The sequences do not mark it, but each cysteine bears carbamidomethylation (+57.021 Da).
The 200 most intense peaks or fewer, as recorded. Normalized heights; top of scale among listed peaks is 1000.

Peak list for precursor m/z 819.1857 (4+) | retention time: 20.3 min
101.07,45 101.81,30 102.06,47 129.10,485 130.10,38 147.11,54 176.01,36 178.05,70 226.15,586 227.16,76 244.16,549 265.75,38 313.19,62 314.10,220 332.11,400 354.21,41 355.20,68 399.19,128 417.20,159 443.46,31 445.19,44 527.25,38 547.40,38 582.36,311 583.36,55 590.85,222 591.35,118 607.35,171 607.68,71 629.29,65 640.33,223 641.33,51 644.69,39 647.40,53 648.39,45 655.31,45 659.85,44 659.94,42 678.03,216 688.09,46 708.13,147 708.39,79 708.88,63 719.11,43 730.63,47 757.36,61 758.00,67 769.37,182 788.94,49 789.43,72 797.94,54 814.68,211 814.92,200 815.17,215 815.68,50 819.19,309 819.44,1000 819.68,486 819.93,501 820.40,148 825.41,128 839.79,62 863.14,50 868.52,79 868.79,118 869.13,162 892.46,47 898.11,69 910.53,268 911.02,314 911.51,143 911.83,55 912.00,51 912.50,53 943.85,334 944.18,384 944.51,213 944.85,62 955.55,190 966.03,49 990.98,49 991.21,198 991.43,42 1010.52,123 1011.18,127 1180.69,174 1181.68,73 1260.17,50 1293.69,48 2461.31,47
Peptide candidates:
* ESDIPKSPEETIQPKEGDIPKSSAKPIQPK	fairly confident, 90%
Calculated mass: 3272.7140 Da; Mass error: -0.1 ppm; Explained intensity: 61%; Taxon: Homo sapiens; Neutral mass: 3272.714 Da; Residues whose order the peaks leave open: E1-D3, P8-Q13, P14-K15, E16-D18, P20-K21, S23-K25, P26-Q28
Ion assignments:
147.11 y1+
244.16 y2+
582.36 y5+
868.52 y8+
955.55 y9+
1180.69 y11+
590.85 y11++
647.40 y12++
797.94 y15++
910.53 y17++
607.35 y17+++
839.79 y23+++
868.79 y24+++
911.51 y25+++
943.85 y26+++
332.11 b3+
445.19 b4+
757.36 b7+
990.98 b18++
898.11 b25+++
129.10 y1-H2O+
226.15 y2-H2O+
354.21 y3-H2O+
355.20 y3-NH3+
788.94 y15-H2O++
789.43 y15-NH3++
966.03 y18-NH3++
1293.69 y24-H2O++
314.10 b3-H2O+
655.31 b12-NH3++
102.06 a1+
417.20 a4+
814.68 parent-H2O++++
814.92 parent-NH3++++
313.19 internal-PKS
527.25 internal-PKEGD
640.33 internal-PKEGDI
101.07 immonium Q
130.10 y1-H2O+ isotope
227.16 y2-H2O+ isotope
583.36 y5+ isotope
591.35 y11++ isotope
607.68 y17+++ isotope
641.33 internal-PKEGDI isotope
815.17 parent-NH3++++ isotope
869.13 y24+++ isotope
911.02 y17++ isotope
944.18 y26+++ isotope
944.51 y26+++ 2nd isotope
944.85 y26+++ 3rd isotope

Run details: Species sampled: Homo sapiens. Experimental condition: material: ejaculated spermatozoa. Proteolysis: trypsin. Fragmentation used: HCD.